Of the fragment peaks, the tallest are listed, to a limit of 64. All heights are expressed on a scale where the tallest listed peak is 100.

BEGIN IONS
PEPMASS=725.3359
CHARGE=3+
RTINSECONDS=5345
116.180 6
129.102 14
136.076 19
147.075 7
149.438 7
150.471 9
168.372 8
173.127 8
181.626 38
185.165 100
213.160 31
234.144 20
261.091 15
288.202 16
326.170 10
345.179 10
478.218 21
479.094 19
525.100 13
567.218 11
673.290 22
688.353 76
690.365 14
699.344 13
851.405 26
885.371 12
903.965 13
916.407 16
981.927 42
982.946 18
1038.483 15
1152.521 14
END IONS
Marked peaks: y2 234.144, y4 478.218, y6 688.353, y7 851.405, y9 1152.521, b2 213.160, y1-18 129.102, y3-18 345.179, a2 185.165, ME internal 261.091, PLD internal 326.170, Imm-Y 136.076
Rank 1: VIMEEEYKDWYPLDESK
Reliability: 90%
Modified residues: none
Matched intensity: 54%
Cleavages seen: 6 of 16
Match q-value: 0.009
Stretches of unproven order: V1-I2, M3-K8, D9-W10, P12-L13, D14-E15, S16-K17

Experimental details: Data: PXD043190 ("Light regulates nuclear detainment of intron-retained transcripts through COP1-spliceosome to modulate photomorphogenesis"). Organism: Arabidopsis thaliana. The sample: genotype: DCS2 overexpression (YFP tag); treatment: immunoprecipitation bait DCS2 (YFP tag). The protein sample was treated with trypsin for digestion. Measured on Orbitrap Fusion (HCD).